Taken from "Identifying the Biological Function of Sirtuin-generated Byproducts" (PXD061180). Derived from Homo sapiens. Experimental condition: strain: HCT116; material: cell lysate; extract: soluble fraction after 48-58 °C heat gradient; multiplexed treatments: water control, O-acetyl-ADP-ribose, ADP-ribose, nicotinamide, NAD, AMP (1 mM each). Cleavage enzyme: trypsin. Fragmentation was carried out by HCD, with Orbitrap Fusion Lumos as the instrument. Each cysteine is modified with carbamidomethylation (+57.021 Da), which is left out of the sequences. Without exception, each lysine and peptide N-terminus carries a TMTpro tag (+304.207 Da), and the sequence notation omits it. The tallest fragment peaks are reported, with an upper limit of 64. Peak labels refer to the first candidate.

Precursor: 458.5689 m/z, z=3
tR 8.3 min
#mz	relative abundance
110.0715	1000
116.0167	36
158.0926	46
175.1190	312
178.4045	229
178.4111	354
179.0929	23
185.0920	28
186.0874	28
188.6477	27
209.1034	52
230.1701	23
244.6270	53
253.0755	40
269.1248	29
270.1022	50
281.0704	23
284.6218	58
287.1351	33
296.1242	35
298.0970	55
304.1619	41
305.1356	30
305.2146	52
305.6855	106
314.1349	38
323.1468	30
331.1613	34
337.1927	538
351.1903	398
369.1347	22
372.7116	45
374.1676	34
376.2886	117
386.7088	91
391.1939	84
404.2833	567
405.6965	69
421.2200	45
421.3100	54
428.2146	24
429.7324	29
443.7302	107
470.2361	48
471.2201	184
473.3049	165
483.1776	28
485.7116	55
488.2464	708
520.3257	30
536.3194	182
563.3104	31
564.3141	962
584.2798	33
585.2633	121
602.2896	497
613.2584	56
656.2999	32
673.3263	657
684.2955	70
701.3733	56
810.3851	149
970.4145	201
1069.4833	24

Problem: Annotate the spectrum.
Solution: 110.0715 = H immonium, 564.3141 = b2, 488.2464 = y4, 673.3263 = y6, 404.2833 = b1, 602.2896 = y5, 351.1903 = b3(2+), 175.1190 = y1, 970.4145 = y8, 471.2201 = y4-NH3, 536.3194 = a2, 810.3851 = y7, 585.2633 = y5-NH3, 376.2886 = a1, 443.7302 = b5(2+), 386.7088 = b4(2+), 391.1939 = y3, 405.6965 = y7(2+), 701.3733 = b3, 485.7116 = y8(2+), 298.0970 = internal CH, 244.6270 = y4(2+), 305.2146 = whole tag, 209.1034 = internal HA, 270.1022 = internal CH-CO, 470.2361 = y4-H2O, 158.0926 = y1-NH3, 304.1619 = y2, 314.1349 = internal PSE, 296.1242 = internal PSE-H2O, 374.1676 = y3-NH3, 287.1351 = y2-NH3, 584.2798 = y5-H2O, 656.2999 = y6-NH3, 323.1468 = internal HAN, 483.1776 = internal CHAN, 186.0874 = internal AN, 185.0920 = internal PS, 369.1347 = internal CHA

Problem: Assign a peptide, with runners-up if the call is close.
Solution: VCHANPSER, 99%

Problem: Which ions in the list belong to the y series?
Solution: y1, y2, y3, y4, y5, y6, y7 and y8.

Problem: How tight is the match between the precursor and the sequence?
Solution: The m/z should be 458.5687 in theory, so the error is +0.5 ppm.